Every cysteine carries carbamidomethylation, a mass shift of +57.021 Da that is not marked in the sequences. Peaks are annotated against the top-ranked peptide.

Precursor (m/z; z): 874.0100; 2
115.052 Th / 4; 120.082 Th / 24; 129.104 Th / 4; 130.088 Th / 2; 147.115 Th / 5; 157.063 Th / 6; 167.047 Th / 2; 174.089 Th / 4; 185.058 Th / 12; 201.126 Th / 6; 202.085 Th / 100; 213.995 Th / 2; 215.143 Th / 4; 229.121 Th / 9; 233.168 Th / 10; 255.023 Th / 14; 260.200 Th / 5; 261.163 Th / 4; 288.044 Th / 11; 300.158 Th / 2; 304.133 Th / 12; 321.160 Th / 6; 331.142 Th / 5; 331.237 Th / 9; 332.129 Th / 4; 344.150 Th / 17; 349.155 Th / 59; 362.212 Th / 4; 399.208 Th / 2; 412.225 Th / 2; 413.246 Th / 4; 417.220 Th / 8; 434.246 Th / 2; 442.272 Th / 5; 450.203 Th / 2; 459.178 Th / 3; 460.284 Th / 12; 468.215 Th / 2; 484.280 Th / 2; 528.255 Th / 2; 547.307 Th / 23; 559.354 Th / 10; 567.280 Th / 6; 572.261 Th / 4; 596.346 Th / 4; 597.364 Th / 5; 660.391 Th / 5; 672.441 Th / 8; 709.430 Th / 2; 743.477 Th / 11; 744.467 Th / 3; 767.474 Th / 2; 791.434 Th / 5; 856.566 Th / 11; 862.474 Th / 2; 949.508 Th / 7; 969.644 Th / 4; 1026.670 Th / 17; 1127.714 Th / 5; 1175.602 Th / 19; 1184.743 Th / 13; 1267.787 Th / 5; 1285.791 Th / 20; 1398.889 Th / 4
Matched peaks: 147.115: y1 +K | 260.200: y2 +L | 331.237: y3 +A | 460.284: y4 +E | 559.354: y5 +V | 672.441: y6 +L | 743.477: y7 +A | 856.566: y8 +L | 969.644: y9 +I | 1026.670: y10 +G | 1127.714: y11 +T | 1184.743: y12 +G | 1285.791: y13 +T | 1398.889: y14 +I | 202.085: b2 +SN | 349.155: b3 +F | 129.104: y1-H2O | 130.088: y1-NH3 | 442.272: y4-H2O | 1267.787: y13-H2O | 185.058: b2-NH3 | 331.142: b3-H2O | 332.129: b3-NH3 | 174.089: a2 | 321.160: a3 | 201.126: internal VE-CO | 215.143: internal IT | 229.121: internal VE | 233.168: internal FI-CO | 261.163: internal FI | 300.158: internal VEA | 362.212: internal FIT | 413.246: internal ALVE | 120.082: F immonium
Candidates:
  SNFITGTGILALVEALK - very high
Modifications: none; Molecular formula: C80H135N19O24; Theoretical neutral mass: 1745.9927 Da; Error: +7.3 ppm; Bond coverage: 15 of 16; Protein: Tropomodulin-2 (TMOD2, Q9NZR1); Position in protein: 263-279; Species: Homo sapiens; Measured neutral mass: 1746.005 Da; Order not fixed by the main ion series: S1-N2

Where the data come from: Species of origin: Homo sapiens. Fragmentation was carried out by HCD.